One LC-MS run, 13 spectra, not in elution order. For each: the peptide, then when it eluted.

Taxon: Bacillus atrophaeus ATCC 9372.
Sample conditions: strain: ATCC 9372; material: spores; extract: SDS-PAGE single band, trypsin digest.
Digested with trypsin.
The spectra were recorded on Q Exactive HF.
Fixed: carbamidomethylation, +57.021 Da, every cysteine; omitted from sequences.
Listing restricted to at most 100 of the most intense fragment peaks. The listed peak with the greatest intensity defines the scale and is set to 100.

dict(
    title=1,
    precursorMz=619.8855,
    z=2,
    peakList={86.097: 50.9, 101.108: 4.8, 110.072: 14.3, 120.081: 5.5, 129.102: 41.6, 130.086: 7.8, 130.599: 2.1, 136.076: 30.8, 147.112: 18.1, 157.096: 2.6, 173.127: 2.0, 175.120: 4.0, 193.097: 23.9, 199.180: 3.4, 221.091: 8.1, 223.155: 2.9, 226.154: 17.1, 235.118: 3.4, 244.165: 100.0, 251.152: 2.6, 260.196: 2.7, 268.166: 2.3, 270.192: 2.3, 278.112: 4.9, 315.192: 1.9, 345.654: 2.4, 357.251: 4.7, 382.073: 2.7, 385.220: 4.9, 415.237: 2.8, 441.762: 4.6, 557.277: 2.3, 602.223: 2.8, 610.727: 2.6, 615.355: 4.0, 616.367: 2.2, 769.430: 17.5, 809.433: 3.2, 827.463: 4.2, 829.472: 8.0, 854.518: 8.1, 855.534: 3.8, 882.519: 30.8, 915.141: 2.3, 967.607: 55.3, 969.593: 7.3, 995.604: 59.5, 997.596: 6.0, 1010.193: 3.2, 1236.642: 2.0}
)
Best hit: RIPFTPGLIPK (99%)
Peaks accounted for: 86.097 -> imm L/I, 101.108 -> imm K, 120.081 -> imm F, 129.102 -> y1-H2O, 130.086 -> y1-NH3, 147.112 -> y1, 226.154 -> y2-H2O, 244.165 -> y2, 268.166 -> int. PGL, 270.192 -> b2, 357.251 -> y3, 385.220 -> b7²⁺, 441.762 -> b8²⁺, 615.355 -> b5, 769.430 -> b7, 854.518 -> y8-H2O, 882.519 -> b8, 967.607 -> a9, 995.604 -> b9
RT (min): 78.3

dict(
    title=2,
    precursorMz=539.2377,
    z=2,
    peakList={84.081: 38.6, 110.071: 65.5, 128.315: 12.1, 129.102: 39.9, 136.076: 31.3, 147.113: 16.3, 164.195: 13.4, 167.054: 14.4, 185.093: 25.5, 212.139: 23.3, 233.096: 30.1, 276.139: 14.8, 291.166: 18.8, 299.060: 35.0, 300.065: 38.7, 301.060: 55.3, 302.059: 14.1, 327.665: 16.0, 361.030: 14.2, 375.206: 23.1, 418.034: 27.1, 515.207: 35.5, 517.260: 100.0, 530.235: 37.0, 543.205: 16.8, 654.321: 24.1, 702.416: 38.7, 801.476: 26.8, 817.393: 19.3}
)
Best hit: EMYHPEGSK (99%)
Peaks accounted for: 84.081 -> imm K-NH3, 110.071 -> imm H, 129.102 -> y1-H2O, 136.076 -> imm Y, 147.113 -> y1, 233.096 -> a2, 291.166 -> y3, 327.665 -> y6²⁺, 517.260 -> y5, 530.235 -> precursor-H2O²⁺, 543.205 -> b4-H2O, 654.321 -> y6, 817.393 -> y7
RT (min): 17.9

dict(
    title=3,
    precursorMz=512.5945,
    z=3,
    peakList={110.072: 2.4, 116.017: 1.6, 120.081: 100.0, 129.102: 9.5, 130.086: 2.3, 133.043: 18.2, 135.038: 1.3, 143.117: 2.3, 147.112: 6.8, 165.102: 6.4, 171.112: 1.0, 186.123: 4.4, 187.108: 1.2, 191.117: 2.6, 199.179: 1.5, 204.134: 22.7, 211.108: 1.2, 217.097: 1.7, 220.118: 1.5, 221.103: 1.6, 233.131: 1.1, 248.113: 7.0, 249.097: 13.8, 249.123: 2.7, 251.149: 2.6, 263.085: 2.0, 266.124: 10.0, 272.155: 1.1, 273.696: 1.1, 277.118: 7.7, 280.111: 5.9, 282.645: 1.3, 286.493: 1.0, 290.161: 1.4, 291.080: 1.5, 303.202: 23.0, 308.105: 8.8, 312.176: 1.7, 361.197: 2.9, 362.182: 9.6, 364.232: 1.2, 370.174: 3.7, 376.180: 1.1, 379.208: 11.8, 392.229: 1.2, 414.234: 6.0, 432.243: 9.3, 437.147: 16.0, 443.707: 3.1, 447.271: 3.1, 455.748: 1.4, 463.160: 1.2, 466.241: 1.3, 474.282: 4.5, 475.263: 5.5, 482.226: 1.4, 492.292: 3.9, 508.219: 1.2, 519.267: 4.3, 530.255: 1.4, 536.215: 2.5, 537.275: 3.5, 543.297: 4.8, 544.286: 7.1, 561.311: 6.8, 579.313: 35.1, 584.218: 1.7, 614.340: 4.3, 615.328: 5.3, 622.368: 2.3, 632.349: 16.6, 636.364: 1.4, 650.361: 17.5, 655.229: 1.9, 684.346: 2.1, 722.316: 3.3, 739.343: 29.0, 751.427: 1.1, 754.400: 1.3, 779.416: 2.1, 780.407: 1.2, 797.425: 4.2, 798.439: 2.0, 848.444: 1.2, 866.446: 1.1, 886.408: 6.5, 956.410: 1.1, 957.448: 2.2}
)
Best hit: QHIISAFCFEVGK (99%)
Peaks accounted for: 110.072 -> imm H, 120.081 -> imm F, 129.102 -> y1-H2O, 130.086 -> y1-NH3, 133.043 -> imm C(cam), 147.112 -> y1, 186.123 -> y2-H2O, 187.108 -> y2-NH3, 204.134 -> y2, 248.113 -> b2-H2O, 249.097 -> b2-NH3, 249.123 -> int. FE-CO, 251.149 -> int. HI, 266.124 -> b2, 277.118 -> int. FE, 280.111 -> int. FC-CO, 290.161 -> b5²⁺, 303.202 -> y3, 308.105 -> int. FC, 361.197 -> b3-H2O, 362.182 -> b3-NH3, 364.232 -> int. HII, 370.174 -> y6²⁺, 379.208 -> b3, 414.234 -> y4-H2O, 432.243 -> y4, 437.147 -> int. CFE, 443.707 -> y7²⁺, 474.282 -> b4-H2O, 475.263 -> b4-NH3, 492.292 -> b4, 536.215 -> int. CFEV, 561.311 -> b5-H2O, 584.218 -> int. FCFE, 622.368 -> a6, 632.349 -> b6-H2O, 650.361 -> b6, 722.316 -> y6-NH3, 739.343 -> y6, 779.416 -> b7-H2O, 780.407 -> b7-NH3, 797.425 -> b7, 886.408 -> y7, 957.448 -> b8
RT (min): 86.4

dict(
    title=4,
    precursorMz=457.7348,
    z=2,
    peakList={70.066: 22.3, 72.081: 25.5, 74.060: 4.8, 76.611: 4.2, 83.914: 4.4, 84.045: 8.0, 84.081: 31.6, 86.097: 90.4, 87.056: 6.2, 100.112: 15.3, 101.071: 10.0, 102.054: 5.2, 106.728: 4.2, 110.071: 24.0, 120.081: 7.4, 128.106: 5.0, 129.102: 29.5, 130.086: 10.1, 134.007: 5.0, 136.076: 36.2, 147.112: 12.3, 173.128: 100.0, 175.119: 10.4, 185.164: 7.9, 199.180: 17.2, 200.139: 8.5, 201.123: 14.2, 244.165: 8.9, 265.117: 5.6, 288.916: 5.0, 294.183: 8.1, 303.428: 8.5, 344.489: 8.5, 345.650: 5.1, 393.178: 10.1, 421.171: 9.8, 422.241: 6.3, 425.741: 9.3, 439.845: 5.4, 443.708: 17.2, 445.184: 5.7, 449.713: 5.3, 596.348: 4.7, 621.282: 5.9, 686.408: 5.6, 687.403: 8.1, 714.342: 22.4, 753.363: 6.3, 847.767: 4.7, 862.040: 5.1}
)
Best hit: SIYEQFK (95%)
Peaks accounted for: 84.045 -> imm E-H2O, 84.081 -> imm K-NH3, 86.097 -> imm L/I, 101.071 -> imm Q, 102.054 -> imm E, 120.081 -> imm F, 129.102 -> y1-H2O, 130.086 -> y1-NH3, 136.076 -> imm Y, 147.112 -> y1, 173.128 -> a2, 201.123 -> b2, 294.183 -> y2, 421.171 -> int. YEQ, 422.241 -> y3, 621.282 -> b5, 714.342 -> y5
RT (min): 56.4

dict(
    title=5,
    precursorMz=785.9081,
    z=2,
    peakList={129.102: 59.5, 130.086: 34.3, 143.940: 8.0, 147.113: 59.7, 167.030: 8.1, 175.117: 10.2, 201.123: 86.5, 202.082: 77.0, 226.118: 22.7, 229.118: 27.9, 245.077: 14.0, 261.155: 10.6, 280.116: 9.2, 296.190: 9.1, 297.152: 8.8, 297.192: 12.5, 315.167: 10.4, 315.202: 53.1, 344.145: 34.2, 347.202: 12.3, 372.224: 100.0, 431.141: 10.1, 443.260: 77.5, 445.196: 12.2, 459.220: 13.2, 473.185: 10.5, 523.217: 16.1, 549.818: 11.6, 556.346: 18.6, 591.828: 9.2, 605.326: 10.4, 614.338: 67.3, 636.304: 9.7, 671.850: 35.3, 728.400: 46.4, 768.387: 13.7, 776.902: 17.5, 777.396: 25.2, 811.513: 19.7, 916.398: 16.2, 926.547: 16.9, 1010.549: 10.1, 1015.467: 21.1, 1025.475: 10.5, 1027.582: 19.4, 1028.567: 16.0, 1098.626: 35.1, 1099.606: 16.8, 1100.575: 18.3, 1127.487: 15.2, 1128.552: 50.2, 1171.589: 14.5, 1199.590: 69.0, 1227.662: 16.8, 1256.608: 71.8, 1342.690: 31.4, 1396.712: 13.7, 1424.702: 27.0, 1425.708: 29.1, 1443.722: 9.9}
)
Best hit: DIDEATDRVIAGPAK (99%)
Peaks accounted for: 129.102 -> y1-H2O, 130.086 -> y1-NH3, 147.113 -> y1, 201.123 -> a2, 226.118 -> int. AGP, 229.118 -> b2, 245.077 -> int. DE, 297.192 -> y3-H2O, 315.202 -> y3, 344.145 -> b3, 372.224 -> y4, 443.260 -> y5, 473.185 -> b4, 549.818 -> y11²⁺, 556.346 -> y6, 614.338 -> y12²⁺, 671.850 -> y13²⁺, 728.400 -> y14²⁺, 776.902 -> precursor-H2O²⁺, 777.396 -> precursor-NH3²⁺, 811.513 -> y8, 916.398 -> b8, 926.547 -> y9, 1015.467 -> b9, 1027.582 -> y10, 1098.626 -> y11, 1128.552 -> b10, 1171.589 -> a11, 1199.590 -> b11, 1227.662 -> y12, 1256.608 -> b12, 1342.690 -> y13, 1396.712 -> a14, 1424.702 -> b14, 1425.708 -> b14 isotope
RT (min): 61.6

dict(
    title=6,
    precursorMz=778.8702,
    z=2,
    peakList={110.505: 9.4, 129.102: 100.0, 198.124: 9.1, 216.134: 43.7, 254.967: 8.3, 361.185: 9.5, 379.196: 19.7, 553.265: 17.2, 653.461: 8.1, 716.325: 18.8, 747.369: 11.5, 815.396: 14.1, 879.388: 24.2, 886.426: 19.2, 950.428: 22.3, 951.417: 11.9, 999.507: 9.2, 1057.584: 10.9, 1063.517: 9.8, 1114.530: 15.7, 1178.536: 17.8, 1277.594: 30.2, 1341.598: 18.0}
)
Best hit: SKYDLAYYTSM(ox)AK (99%)
Peaks accounted for: 129.102 -> y1-H2O, 198.124 -> b2-H2O, 216.134 -> b2, 361.185 -> b3-H2O, 379.196 -> b3, 553.265 -> y5, 716.325 -> y6, 815.396 -> y7-CH4SO, 879.388 -> y7, 886.426 -> y8-CH4SO, 950.428 -> y8, 999.507 -> y9-CH4SO, 1063.517 -> y9, 1114.530 -> y10-CH4SO, 1178.536 -> y10, 1277.594 -> y11-CH4SO, 1341.598 -> y11
RT (min): 64.5

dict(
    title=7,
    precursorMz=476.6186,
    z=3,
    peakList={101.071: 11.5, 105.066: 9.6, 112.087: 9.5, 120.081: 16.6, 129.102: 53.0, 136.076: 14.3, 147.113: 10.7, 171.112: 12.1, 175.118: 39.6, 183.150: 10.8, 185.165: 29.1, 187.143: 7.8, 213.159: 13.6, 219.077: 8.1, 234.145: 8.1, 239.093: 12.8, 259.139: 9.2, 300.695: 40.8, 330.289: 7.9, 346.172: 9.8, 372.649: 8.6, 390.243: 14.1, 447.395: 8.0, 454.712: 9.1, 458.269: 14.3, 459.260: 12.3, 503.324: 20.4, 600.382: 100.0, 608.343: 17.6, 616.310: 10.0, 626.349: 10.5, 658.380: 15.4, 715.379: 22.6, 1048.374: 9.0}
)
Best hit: IVKDMQLPLSKR (99%)
Peaks accounted for: 101.071 -> imm Q, 112.087 -> imm R-NH3, 175.118 -> y1, 185.165 -> a2, 213.159 -> b2, 300.695 -> y5²⁺, 390.243 -> y3, 503.324 -> y4, 600.382 -> y5, 608.343 -> y10²⁺, 715.379 -> b6
RT (min): 48.1

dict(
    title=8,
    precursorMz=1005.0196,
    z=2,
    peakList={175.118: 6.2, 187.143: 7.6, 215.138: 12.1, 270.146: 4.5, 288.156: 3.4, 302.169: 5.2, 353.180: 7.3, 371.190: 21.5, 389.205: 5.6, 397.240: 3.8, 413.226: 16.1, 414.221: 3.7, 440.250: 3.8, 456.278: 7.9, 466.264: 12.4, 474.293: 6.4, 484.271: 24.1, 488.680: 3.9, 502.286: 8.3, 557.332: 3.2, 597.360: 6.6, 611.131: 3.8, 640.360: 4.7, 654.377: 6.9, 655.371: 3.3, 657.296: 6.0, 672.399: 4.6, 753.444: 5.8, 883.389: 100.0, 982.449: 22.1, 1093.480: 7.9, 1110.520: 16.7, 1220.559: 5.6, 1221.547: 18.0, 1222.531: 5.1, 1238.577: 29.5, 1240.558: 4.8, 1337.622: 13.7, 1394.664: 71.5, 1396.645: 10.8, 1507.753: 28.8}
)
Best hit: TLSSIIGVQQVPEEDTHR (99%)
Peaks accounted for: 175.118 -> y1, 187.143 -> a2, 215.138 -> b2, 270.146 -> int. LSS-H2O, 288.156 -> int. LSS, 302.169 -> b3, 371.190 -> b4-H2O, 389.205 -> b4, 413.226 -> y3, 474.293 -> a5, 484.271 -> b5-H2O, 502.286 -> b5, 597.360 -> b6-H2O, 654.377 -> b7-H2O, 657.296 -> y5, 672.399 -> b7, 753.444 -> b8-H2O, 883.389 -> y7, 982.449 -> y8, 1093.480 -> y9-NH3, 1110.520 -> y9, 1220.559 -> y10-H2O, 1221.547 -> y10-NH3, 1238.577 -> y10, 1337.622 -> y11, 1394.664 -> y12, 1507.753 -> y13
RT (min): 78.8

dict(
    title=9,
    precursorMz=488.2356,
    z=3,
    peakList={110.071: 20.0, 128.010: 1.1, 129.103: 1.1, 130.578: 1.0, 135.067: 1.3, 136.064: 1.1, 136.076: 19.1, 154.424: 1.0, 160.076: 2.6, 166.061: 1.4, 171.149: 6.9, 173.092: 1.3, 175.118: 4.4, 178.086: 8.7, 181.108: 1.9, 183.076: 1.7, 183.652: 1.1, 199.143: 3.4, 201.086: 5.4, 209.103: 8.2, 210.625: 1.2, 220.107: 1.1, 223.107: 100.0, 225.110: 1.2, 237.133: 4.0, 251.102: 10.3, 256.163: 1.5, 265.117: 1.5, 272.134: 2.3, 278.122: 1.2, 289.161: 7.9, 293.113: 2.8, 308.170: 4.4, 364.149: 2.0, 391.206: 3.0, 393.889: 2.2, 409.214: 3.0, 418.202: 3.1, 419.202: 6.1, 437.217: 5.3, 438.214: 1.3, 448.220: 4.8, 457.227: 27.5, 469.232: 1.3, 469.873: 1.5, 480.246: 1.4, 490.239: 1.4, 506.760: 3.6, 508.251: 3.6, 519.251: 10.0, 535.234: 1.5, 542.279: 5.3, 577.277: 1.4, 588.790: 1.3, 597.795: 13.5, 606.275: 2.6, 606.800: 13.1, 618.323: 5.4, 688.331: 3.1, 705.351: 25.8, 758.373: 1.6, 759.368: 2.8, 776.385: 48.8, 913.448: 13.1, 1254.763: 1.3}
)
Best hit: SYEAVHASVTENR (99%)
Peaks accounted for: 110.071 -> imm H, 136.076 -> imm Y, 173.092 -> int. EA-CO, 175.118 -> y1, 181.108 -> int. HA-CO, 183.076 -> int. EA-H2O, 201.086 -> int. EA, 209.103 -> int. HA, 223.107 -> a2, 237.133 -> int. VH, 251.102 -> b2, 265.117 -> int. YE-CO, 272.134 -> y2-NH3, 289.161 -> y2, 293.113 -> int. YE, 308.170 -> int. AVH, 364.149 -> int. YEA, 418.202 -> y3, 448.220 -> y8-H2O²⁺, 457.227 -> y8²⁺, 506.760 -> y9²⁺, 519.251 -> y4, 542.279 -> y10²⁺, 597.795 -> y11-H2O²⁺, 606.800 -> y11²⁺, 618.323 -> y5, 688.331 -> y12²⁺, 705.351 -> y6, 758.373 -> y7-H2O, 759.368 -> y7-NH3, 776.385 -> y7, 913.448 -> y8
RT (min): 33.5

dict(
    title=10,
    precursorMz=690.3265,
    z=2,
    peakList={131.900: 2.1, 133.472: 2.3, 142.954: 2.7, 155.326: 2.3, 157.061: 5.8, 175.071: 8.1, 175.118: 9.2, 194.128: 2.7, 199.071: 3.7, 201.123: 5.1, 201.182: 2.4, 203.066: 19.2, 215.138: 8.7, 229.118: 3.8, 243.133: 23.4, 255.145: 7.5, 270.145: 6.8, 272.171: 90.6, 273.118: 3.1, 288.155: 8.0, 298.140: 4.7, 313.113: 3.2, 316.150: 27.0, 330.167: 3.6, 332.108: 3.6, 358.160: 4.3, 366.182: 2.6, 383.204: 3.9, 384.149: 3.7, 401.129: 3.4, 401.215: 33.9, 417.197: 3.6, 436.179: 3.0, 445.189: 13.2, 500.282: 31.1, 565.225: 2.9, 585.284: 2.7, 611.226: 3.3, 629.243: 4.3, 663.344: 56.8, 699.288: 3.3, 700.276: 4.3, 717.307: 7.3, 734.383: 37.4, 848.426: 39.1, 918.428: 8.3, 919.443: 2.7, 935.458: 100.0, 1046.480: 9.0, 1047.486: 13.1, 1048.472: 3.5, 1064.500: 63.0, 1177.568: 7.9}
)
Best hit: SDIESNAYVEPR (99%)
Peaks accounted for: 175.071 -> a2, 175.118 -> y1, 201.123 -> int. DI-CO, 203.066 -> b2, 215.138 -> int. IE-CO, 229.118 -> int. DI, 243.133 -> int. IE, 255.145 -> y2-NH3, 272.171 -> y2, 273.118 -> int. SNA, 288.155 -> a3, 298.140 -> b3-H2O, 316.150 -> b3, 330.167 -> int. IES, 358.160 -> int. DIE, 383.204 -> y3-H2O, 401.215 -> y3, 417.197 -> a4, 436.179 -> int. SNAY, 445.189 -> b4, 500.282 -> y4, 629.243 -> b6-NH3, 663.344 -> y5, 699.288 -> b7-H2O, 700.276 -> b7-NH3, 717.307 -> b7, 734.383 -> y6, 848.426 -> y7, 918.428 -> y8-NH3, 935.458 -> y8, 1046.480 -> y9-H2O, 1064.500 -> y9
RT (min): 54.8

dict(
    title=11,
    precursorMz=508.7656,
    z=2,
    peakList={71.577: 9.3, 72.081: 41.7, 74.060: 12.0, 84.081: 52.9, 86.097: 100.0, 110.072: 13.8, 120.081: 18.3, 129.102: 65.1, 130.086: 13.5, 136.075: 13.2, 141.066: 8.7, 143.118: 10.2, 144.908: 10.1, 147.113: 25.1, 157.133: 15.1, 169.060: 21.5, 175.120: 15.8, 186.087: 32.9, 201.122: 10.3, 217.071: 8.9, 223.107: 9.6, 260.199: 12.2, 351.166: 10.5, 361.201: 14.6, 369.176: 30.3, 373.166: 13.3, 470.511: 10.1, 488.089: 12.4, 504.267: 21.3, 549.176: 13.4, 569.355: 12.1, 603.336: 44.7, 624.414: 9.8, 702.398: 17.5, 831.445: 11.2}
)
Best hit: ANEVVDEIK (99%)
Peaks accounted for: 72.081 -> imm V, 84.081 -> imm K-NH3, 86.097 -> imm L/I, 129.102 -> y1-H2O, 130.086 -> y1-NH3, 147.113 -> y1, 169.060 -> b2-NH3, 186.087 -> b2, 260.199 -> y2, 504.267 -> y4, 603.336 -> y5, 702.398 -> y6, 831.445 -> y7
RT (min): 49.1

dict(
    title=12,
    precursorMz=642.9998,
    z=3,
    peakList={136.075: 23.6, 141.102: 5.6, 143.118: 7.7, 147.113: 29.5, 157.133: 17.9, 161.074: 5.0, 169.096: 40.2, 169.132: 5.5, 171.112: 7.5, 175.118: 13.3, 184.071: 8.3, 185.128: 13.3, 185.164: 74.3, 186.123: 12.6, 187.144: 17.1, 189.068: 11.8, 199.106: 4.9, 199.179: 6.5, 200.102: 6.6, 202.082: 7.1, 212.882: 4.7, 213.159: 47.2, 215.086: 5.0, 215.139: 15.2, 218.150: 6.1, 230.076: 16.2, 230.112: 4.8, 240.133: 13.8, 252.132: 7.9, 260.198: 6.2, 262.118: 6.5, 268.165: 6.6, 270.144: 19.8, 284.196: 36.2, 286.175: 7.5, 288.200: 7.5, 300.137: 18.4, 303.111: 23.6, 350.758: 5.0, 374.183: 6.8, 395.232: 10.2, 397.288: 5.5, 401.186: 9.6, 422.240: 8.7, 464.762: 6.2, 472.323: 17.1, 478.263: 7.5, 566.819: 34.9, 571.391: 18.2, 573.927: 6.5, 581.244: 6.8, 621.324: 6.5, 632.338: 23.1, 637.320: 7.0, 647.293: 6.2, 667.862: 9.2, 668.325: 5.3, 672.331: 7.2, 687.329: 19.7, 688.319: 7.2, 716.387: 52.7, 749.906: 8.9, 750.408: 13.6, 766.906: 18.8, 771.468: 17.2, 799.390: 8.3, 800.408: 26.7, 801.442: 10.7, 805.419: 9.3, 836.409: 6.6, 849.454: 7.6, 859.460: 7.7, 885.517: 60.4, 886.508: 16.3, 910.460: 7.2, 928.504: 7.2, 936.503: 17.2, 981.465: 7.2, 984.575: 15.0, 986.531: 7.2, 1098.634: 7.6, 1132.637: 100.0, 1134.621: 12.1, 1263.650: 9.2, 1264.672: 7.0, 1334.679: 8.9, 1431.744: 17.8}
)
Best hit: NDAQKELAEKLYETFK (99%)
Peaks accounted for: 136.075 -> imm Y, 147.113 -> y1, 202.082 -> a2, 230.076 -> b2, 395.232 -> y3, 464.762 -> y7²⁺, 637.320 -> precursor-NH3³⁺, 687.329 -> y5, 749.906 -> y12²⁺, 750.408 -> y12²⁺ isotope, 799.390 -> b7, 800.408 -> y6, 805.419 -> y13-NH3²⁺, 849.454 -> y14²⁺, 928.504 -> y7, 981.465 -> b9-H2O
Probable second peptide in the scan: GMNVNEAVALIR/2 at m/z 643.85, with 175.118 -> y1, 189.068 -> b2, 288.200 -> y2, 303.111 -> b3, 472.323 -> y4, 571.391 -> y5, 771.468 -> y7, 984.575 -> y9
RT (min): 96.7

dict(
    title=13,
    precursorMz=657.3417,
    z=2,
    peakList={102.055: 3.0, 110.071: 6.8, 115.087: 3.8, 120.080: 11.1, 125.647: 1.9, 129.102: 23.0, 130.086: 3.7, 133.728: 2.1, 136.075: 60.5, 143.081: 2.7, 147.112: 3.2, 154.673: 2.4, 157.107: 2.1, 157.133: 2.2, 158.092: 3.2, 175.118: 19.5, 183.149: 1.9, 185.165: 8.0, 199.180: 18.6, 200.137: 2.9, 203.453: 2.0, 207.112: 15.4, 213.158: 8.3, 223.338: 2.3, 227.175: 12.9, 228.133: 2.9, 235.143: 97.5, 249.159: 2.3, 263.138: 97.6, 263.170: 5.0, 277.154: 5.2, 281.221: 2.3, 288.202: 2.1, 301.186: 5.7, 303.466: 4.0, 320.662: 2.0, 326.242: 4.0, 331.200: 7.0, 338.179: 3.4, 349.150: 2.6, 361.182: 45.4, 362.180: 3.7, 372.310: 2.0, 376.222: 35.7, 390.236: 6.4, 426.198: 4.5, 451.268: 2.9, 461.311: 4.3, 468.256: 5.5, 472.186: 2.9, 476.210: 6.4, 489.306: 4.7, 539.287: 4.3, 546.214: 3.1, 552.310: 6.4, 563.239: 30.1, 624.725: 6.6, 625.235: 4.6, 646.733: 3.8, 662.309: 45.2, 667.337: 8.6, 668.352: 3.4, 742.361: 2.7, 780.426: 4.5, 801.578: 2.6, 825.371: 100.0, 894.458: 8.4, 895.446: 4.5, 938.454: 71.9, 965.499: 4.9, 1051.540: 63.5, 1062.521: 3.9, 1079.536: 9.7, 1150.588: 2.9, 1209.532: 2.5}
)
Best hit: YVILYVSDGER (99%)
Peaks accounted for: 102.055 -> imm E, 136.075 -> imm Y, 157.107 -> y1-H2O, 158.092 -> y1-NH3, 175.118 -> y1, 185.165 -> int. VI-CO, 199.180 -> int. IL-CO, 213.158 -> int. VI, 227.175 -> int. IL, 235.143 -> a2, 249.159 -> int. LY-CO, 263.138 -> b2, 277.154 -> int. LY, 326.242 -> int. VIL, 361.182 -> y3, 376.222 -> b3, 390.236 -> int. ILY, 461.311 -> a4, 476.210 -> y4, 489.306 -> b4, 546.214 -> y5-NH3, 563.239 -> y5, 662.309 -> y6, 825.371 -> y7, 938.454 -> y8, 1051.540 -> y9
RT (min): 86.4